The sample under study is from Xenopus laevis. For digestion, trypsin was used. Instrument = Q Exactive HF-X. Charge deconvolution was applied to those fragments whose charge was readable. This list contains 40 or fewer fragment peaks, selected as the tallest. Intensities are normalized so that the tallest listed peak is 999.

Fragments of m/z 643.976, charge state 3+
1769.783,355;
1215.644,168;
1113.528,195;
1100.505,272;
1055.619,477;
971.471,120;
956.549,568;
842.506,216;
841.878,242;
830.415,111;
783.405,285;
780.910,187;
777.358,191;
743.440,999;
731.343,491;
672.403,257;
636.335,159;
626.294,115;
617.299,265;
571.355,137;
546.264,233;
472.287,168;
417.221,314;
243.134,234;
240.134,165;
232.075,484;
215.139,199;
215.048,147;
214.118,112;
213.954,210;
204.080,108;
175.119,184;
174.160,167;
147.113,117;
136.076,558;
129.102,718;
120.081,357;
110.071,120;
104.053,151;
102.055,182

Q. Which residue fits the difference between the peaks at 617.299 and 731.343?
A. Peak-to-peak difference 114.044; matches asparagine (N), residue mass 114.043.

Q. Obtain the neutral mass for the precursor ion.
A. Using (m/z − 1.00728) × 3, the mass is 1928.906 Da.

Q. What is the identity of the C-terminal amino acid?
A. Arginine (R).

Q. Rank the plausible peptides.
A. KGSSYLFMGEVNAEGQGR
Confidence: very strong, 99%
Next best: n/a

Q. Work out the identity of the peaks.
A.
imm(Y) 136.076
y7 731.343
imm(F) 120.081
y4 417.221
b7 783.405
b10 1100.505
y6 617.299
y5 546.264
b15-NH3^2 777.358
y1 175.119
imm(E) 102.055
b6 636.335
imm(M) 104.053
b9 971.471
y8 830.415

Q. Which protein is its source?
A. MGC64292 protein (MGC64292, Q7ZWR8), residues 444 to 461 (other genes whose proteins hold it: 3).

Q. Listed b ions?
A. b6, b7, b9 and b10.